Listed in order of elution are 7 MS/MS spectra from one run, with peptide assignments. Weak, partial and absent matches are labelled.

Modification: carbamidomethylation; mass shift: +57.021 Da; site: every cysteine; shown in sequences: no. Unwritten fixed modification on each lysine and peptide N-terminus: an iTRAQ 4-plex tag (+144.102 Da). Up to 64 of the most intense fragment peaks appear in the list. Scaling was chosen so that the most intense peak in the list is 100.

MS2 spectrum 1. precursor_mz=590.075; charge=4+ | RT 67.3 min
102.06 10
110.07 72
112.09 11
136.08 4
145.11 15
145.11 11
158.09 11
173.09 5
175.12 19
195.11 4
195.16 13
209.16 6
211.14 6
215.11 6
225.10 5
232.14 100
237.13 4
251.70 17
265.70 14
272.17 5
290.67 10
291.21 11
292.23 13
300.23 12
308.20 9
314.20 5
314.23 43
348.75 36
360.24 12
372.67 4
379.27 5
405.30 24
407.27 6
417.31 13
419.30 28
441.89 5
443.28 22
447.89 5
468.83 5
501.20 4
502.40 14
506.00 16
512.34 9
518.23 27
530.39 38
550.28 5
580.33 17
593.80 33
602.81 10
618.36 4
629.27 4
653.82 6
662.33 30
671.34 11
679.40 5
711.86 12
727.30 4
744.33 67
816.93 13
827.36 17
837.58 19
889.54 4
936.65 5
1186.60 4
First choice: KIPPLVHS[Phospho]KTPEGNN[Deamidated]GR
Probability: 0.70
Runners-up: anything else (0.30)
Annotation: 175.12 (y1); 232.14 (y2); 518.23 (y5); 744.33 (y7); 372.67 (y7++); 417.31 (b1); 209.16 (b1++); 530.39 (b2); 265.70 (b2++); 314.23 (b3++); 837.58 (b5); 419.30 (b5++); 936.65 (b6); 468.83 (b6++); 158.09 (y1-NH3); 215.11 (y2-NH3); 501.20 (y5-NH3); 629.27 (y6-H2O); 727.30 (y7-NH3); 827.36 (y8-H2O); 550.28 (y9-H2O++); 1186.60 (y10-H3PO4); 593.80 (y10-H3PO4++); 662.33 (y11-H3PO4++); 711.86 (y12-H3PO4++); 816.93 (y14-H3PO4++); 502.40 (a2); 195.11 (PP internal); 211.14 (IP internal); 237.13 (VH internal); 308.20 (IPP internal); 407.27 (PPLV internal); 102.06 (imm. E); 110.07 (imm. H); 112.09 (imm. R-NH3); 145.11 (whole tag)

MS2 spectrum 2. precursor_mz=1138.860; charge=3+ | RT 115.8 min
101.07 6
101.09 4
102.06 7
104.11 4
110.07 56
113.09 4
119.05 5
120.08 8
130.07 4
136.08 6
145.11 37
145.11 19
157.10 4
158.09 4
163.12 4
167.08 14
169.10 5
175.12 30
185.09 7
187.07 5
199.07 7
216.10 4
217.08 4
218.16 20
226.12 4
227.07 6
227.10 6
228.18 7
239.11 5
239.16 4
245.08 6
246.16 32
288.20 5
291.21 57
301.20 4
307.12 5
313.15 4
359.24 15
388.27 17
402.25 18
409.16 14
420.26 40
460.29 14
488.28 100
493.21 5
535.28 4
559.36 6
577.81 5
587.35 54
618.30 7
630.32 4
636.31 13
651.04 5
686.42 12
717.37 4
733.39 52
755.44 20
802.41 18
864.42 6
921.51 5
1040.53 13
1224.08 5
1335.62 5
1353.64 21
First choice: TLEVVS[Phospho]PSQSVTGSAGHTPYYQS[Phospho]PTDEK isolated at M+1
Probability: 0.80
Runners-up: anything else (0.20)
Annotation: 291.21 (y1); 420.26 (y2); 535.28 (y3); 733.39 (y5); 246.16 (b1); 359.24 (b2); 488.28 (b3); 587.35 (b4); 686.42 (b5); 402.25 (y2-H2O); 802.41 (y6-H3PO4); 1353.64 (y10-H3PO4); 755.44 (b6-H3PO4); 218.16 (a1); 460.29 (a3); 559.36 (a4); 157.10 (PS-CO internal); 167.08 (PS-H2O internal); 185.09 (PS internal); 199.07 (TD-H2O internal); 216.10 (SQ internal); 217.08 (TD internal); 227.07 (DE-H2O internal); 239.11 (HT internal); 245.08 (DE internal); 313.15 (PSQ internal); 101.07 (imm. Q); 102.06 (imm. E); 110.07 (imm. H); 136.08 (imm. Y); 145.11 (whole tag)

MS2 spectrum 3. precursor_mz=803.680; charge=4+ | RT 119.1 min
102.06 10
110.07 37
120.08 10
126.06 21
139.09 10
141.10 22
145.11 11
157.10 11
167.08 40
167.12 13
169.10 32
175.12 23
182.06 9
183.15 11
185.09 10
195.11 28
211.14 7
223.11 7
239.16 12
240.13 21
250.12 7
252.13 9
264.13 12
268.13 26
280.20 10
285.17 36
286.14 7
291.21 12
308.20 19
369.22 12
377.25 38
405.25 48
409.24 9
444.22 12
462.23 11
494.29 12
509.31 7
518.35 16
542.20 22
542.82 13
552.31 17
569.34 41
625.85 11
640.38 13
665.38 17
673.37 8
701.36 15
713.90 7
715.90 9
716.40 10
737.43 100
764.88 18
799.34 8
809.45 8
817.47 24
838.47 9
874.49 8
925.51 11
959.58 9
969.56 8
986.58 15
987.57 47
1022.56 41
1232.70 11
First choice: TKPSN[Deamidated]GLPPS[Phospho]PTPAAPPPLPSTPAPPVTR
Probability: 0.90
Runners-up: -
Modified residues: deamidation on N5 and phosphorylation on S10 | Share of listed intensity explained: 69% | Source protein: DENN domain-containing protein 2B (Dennd2b, Q924W7) | Taxon: Mus musculus
Annotation: 175.12 (y1); 569.34 (y5); 285.17 (y5++); 640.38 (y6); 737.43 (y7); 369.22 (y7++); 838.47 (y8); 925.51 (y9); 1022.56 (y10); 1232.70 (y12); 665.38 (y13++); 713.90 (y14++); 518.35 (b2); 817.47 (b5); 409.24 (b5++); 874.49 (b6); 987.57 (b7); 494.29 (b7++); 542.82 (b8++); 552.31 (y5-NH3); 969.56 (b7-H2O); 625.85 (b10-H3PO4++); 764.88 (b12-H2O++); 959.58 (a7); 141.10 (PA-CO internal); 157.10 (PS-CO internal); 167.08 (PS-H2O internal); 167.12 (PP-CO internal); 169.10 (PA internal); 183.15 (LP-CO internal); 185.09 (PS internal); 195.11 (PP internal); 211.14 (LP internal); 240.13 (PAA internal); 286.14 (N[Deamidated]GL internal); 308.20 (LPP internal); 405.25 (PPPL internal); 145.11 (whole tag)

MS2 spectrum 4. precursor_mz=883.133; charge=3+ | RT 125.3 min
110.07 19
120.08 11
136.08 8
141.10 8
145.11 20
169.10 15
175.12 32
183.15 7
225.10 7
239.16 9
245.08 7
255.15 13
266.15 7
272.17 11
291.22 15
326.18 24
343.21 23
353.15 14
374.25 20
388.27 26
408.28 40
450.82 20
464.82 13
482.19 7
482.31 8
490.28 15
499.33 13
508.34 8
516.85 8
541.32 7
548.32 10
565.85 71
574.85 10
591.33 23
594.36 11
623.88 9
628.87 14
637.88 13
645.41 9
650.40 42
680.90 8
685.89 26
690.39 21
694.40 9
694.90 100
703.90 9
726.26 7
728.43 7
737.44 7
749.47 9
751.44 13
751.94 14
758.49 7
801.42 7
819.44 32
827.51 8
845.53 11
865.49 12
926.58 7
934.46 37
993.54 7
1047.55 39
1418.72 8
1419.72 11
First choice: KKGS[Phospho]ISDGSNILDEVTFPAR isolated at M+1
Probability: 0.98
Runners-up: -
Modified residues: phosphorylation on S4 | Share of listed intensity explained: 60% | Source protein: Membrane protein MLC1 (Mlc1, Q8VHK5) | Taxon: Mus musculus
Annotation: 175.12 (y1); 343.21 (y3); 490.28 (y4); 591.33 (y5); 690.39 (y6); 819.44 (y7); 934.46 (y8); 1047.55 (y9); 1418.72 (y13); 326.18 (y3-NH3); 801.42 (y7-H2O); 408.28 (b4-H3PO4++); 464.82 (b5-H3PO4++); 508.34 (b6-H3PO4++); 548.32 (b6-H2O++); 565.85 (b7-H3PO4++); 594.36 (b8-H3PO4++); 637.88 (b9-H3PO4++); 694.90 (b10-H3PO4++); 751.44 (b11-H3PO4++); 865.49 (b13-H3PO4++); 141.10 (PA-CO internal); 169.10 (PA internal); 245.08 (DE internal); 120.08 (imm. F); 145.11 (whole tag); 751.94 (b11-H3PO4++ 13C); 1419.72 (y13 13C)

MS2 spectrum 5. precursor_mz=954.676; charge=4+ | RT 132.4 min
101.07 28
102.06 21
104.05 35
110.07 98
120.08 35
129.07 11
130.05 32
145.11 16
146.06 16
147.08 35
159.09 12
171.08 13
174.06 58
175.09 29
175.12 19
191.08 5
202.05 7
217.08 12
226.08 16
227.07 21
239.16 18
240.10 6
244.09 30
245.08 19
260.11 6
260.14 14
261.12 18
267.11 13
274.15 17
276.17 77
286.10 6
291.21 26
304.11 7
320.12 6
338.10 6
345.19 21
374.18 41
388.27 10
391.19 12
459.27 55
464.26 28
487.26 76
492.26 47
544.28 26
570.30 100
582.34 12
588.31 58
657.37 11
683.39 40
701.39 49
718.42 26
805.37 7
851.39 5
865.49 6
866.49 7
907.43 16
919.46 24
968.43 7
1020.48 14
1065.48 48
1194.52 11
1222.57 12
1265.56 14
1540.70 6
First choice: EAFPMGS[Phospho]ESGPPSGRSLPEHFQAEPYGLEDDTR isolated at M+1
Probability: 0.70
Runners-up: EAFPMGSES[Phospho]GPPSGRSLPEHFQAEPYGLEDDTR isolated at M+1 (0.10); anything else (0.20)
Annotation, taking the likeliest candidate: 175.12 (y1); 276.17 (y2); 391.19 (y3); 805.37 (y7); 968.43 (y8); 1065.48 (y9); 1194.52 (y10); 1265.56 (y11); 1540.70 (y13); 274.15 (b1); 345.19 (b2); 492.26 (b3); 907.43 (b17-H3PO4++); 1020.48 (b19-H3PO4++); 464.26 (a3); 101.07 (imm. Q); 102.06 (imm. E); 104.05 (imm. M); 110.07 (imm. H); 120.08 (imm. F); 145.11 (whole tag)

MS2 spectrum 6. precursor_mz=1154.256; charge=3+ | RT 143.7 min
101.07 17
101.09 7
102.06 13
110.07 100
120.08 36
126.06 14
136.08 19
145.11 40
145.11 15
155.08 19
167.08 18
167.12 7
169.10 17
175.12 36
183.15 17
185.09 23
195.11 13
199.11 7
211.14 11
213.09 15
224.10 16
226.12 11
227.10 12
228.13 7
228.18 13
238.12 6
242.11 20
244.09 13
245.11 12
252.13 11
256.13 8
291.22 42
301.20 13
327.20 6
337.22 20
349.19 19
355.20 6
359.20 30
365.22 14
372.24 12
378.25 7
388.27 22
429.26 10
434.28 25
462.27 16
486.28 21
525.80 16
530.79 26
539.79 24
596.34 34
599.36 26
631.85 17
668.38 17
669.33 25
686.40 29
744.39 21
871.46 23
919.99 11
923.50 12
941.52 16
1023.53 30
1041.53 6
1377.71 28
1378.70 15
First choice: LNNLSPASHLASSSPPPGLPSGLPSGLPSGS[Phospho]PSR isolated at M+1
Probability: 0.70
Runners-up: LNNLSPASHLASSSPPPGLPSGLPSGLPS[Phospho]GSPSR isolated at M+1 (0.15); anything else (0.15)
Source protein: SRC kinase signaling inhibitor 1 (Srcin1, Q9QWI6) | Taxon: Mus musculus
Annotation, taking the likeliest candidate: 175.12 (y1); 359.20 (y3); 372.24 (b2); 486.28 (b3); 599.36 (b4); 686.40 (b5); 941.52 (b8); 539.79 (b9++); 596.34 (b10++); 631.85 (b11++); 669.33 (y7-H3PO4); 1023.53 (y11-H3PO4); 1377.71 (y15-H3PO4); 871.46 (y19-H3PO4++); 919.99 (y20-H3PO4++); 668.38 (b5-H2O); 923.50 (b8-H2O); 530.79 (b9-H2O++); 155.08 (PG internal); 167.08 (SP-H2O internal); 167.12 (PP-CO internal); 169.10 (PA internal); 183.15 (LP-CO internal); 185.09 (SP internal); 195.11 (PP internal); 211.14 (LP internal); 224.10 (PSG-H2O internal); 228.13 (NL internal); 238.12 (SPA-H2O internal); 242.11 (PSG internal); 252.13 (PPG internal); 256.13 (SPA internal); 349.19 (PPPG internal); 355.20 (GLPS internal); 365.22 (PPGL internal); 462.27 (PPPGL internal); 110.07 (imm. H); 145.11 (whole tag)

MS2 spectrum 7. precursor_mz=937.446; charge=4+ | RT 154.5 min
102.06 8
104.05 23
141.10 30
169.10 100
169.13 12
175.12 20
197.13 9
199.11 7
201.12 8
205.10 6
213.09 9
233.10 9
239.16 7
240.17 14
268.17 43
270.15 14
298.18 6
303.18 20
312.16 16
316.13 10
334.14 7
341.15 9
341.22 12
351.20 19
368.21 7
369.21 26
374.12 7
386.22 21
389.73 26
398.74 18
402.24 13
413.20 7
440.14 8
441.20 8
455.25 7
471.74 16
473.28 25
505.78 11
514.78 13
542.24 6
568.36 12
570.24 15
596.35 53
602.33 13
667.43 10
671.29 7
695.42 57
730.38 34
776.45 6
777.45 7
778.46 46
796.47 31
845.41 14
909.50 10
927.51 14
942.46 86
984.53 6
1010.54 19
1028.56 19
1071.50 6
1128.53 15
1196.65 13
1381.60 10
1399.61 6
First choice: GPSPLVTMT[Phospho]PAVP[Oxidation]AVTPVDEESSDGEPDQEAVQR isolated at M+1
Probability: 0.30
Runners-up: GPSPLVTMT[Phospho]P[Oxidation]AVPAVTPVDEESSDGEPDQEAVQR isolated at M+1 (0.30); GPSPLVTMT[Phospho]PAVPAVTP[Oxidation]VDEESSDGEPDQEAVQR isolated at M+1 (0.25); anything else (0.15)
Source protein: Serine/threonine-protein kinase SIK3 (Sik3, Q6P4S6) | Taxon: Mus musculus
Annotation, taking the likeliest candidate: 175.12 (y1); 303.18 (y2); 402.24 (y3); 473.28 (y4); 602.33 (y5); 730.38 (y6); 845.41 (y7); 942.46 (y8); 471.74 (y8++); 1071.50 (y9); 1128.53 (y10); 386.22 (b3); 596.35 (b5); 695.42 (b6); 796.47 (b7); 927.51 (b8); 1399.61 (y13-H2O); 368.21 (b3-H2O); 778.46 (b7-H2O); 909.50 (b8-H2O); 1010.54 (b9-H3PO4); 568.36 (a5); 667.43 (a6); 141.10 (PA-CO internal); 169.10 (PA internal); 169.13 (PV-CO internal); 197.13 (PV internal); 199.11 (TP internal); 201.12 (VT internal); 205.10 (TM-CO internal); 213.09 (PD internal); 233.10 (TM internal); 268.17 (PAV internal); 298.18 (SPL internal); 312.16 (PVD internal); 341.15 (PDQ internal); 369.21 (AVTP internal); 374.12 (DEE internal); 413.20 (TPVD internal); 441.20 (PVDE internal); 570.24 (PVDEE internal); 102.06 (imm. E); 104.05 (imm. M)

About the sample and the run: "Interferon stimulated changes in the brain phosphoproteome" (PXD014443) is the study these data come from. Source species: Mus musculus. The study asks how type I interferon (IFN-α) changes protein phosphorylation in the brain. Primary mouse microglia and astrocytes were treated with IFN-α for 0, 5, 15 and 30 min, and cerebella of transgenic GIFN39 mice with brain-targeted IFN-α production were compared with wild-type mice. Conditions were multiplexed with isobaric labels, and peptides were split into phospho-enriched and non-phosphorylated populations with HILIC fractionation. The sample: material: primary astrocytes; extract: singly phosphorylated peptides; fraction: 2. Digested with trypsin. The instrument used was Q Exactive.